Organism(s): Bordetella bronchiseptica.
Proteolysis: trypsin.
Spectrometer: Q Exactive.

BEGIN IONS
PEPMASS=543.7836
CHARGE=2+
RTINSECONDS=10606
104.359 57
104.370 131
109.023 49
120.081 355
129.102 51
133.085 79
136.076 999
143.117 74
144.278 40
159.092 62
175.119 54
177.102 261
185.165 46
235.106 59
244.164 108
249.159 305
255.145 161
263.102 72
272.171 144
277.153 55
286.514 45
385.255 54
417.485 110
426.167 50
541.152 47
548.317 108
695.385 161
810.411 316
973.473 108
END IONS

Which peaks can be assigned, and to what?
y_1 175.119
y_2 272.171
y_3 385.255
y_4 548.317
y_5 695.385
y_6 810.411
y_7 973.473
b_2 277.153
y_2-NH3 255.145
a_2 249.159
int. DF-CO 235.106
int. DF 263.102
int. YDF 426.167
Imm-F 120.081
Imm-Y 136.076

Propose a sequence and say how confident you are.
LYDFYLPR [confident]

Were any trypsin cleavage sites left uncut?
No, none.

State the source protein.
Homoserine kinase (thrB, A0ABR4RD62), residues 286 to 293.